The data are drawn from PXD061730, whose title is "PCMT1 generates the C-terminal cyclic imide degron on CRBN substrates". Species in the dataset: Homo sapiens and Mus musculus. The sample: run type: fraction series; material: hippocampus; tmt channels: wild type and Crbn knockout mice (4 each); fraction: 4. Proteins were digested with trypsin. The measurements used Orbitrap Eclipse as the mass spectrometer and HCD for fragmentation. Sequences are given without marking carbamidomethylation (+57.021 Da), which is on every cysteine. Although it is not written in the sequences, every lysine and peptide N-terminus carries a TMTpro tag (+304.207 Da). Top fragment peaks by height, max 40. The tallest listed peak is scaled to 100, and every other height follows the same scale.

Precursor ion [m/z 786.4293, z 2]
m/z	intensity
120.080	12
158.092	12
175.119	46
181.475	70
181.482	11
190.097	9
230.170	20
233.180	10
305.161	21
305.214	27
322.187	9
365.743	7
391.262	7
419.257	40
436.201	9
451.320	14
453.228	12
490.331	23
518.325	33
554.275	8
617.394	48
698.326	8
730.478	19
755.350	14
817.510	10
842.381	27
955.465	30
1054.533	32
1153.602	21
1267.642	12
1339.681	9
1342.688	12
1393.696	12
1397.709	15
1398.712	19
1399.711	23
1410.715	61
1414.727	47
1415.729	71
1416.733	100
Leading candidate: NVVLSGGSTMFR, probability 99%
Formula: C62[13C]7H115N17[15N]2O20S
Precursor error: -1.4 ppm
Backbone bonds with an ion: 10 of 11
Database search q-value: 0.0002
Peak annotations:
617.39  b3
175.12  y1
419.26  b1
518.33  b2
1054.53  y10
955.47  y9
842.38  y8
305.21  cleaved tag
490.33  a2
305.16  y2-NH3
1153.60  y11
730.48  b4
755.35  y7
158.09  y1-NH3
453.23  y3
120.08  immonium F
817.51  b5
436.20  y3-NH3
322.19  y2
554.28  y4
698.33  y6
391.26  a1